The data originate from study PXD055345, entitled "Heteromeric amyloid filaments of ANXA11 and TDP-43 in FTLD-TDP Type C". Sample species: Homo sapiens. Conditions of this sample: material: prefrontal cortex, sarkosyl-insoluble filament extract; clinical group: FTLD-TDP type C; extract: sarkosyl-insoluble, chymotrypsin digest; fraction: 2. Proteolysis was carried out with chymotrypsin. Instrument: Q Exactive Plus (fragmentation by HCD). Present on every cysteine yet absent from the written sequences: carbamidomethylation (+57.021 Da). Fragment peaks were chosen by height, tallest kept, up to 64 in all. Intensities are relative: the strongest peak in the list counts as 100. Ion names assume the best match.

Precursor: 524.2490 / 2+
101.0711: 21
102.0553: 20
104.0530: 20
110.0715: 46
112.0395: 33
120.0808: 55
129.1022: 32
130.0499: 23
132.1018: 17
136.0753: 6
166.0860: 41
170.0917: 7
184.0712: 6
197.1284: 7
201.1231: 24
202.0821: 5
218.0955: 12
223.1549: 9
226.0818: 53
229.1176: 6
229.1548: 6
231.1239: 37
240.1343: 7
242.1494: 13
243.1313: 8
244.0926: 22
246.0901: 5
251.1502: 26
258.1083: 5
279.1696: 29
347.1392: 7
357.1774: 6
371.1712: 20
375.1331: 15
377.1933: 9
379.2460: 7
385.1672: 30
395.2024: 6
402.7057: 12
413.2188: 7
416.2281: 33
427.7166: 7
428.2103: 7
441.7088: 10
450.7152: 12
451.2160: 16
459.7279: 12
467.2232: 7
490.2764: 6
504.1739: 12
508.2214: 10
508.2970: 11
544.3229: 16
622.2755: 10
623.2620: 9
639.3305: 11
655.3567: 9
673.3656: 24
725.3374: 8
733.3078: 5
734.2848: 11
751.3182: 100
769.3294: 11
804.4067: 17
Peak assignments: 166.0860 y_1 +F, 279.1696 y_2 +L, 416.2281 y_3 +H, 544.3229 y_4 +K, 673.3656 y_5 +E, 804.4067 y_6 +M, 402.7057 y_6²⁺, 459.7279 y_7²⁺ +N, 130.0499 b_1 +[Acetyl]-S, 244.0926 b_2 +N, 375.1331 b_3 +M, 504.1739 b_4 +E, 769.3294 b_6 +KH, 385.1672 b_6²⁺, 441.7088 b_7²⁺ +L, 655.3567 y_5-H2O, 451.2160 y_7-NH3²⁺, 226.0818 b_2-H2O, 751.3182 b_6-H2O, 102.0553 a_1, 347.1392 a_3, 218.0955 NM-CO internal, 223.1549 HL-CO internal, 246.0901 NM internal, 251.1502 HL internal, 377.1933 EKH-H2O internal, 379.2460 KHL internal, 395.2024 EKH internal, 104.0530 imm. M, 110.0715 imm. H, 120.0808 imm. F
Putative peptide: [Acetyl]-SNMEKHLF
Conf.: very high
Runners-up: -
Chemical formula: C46H70N12O14S
Matched intensity: 64%
Bond coverage: 7 of 7
Protein: Charged multivesicular body protein 1b (CHMP1B, Q7LBR1)
Protein positions: 2-9
Taxon: Homo sapiens
Order not fixed by the main ion series: none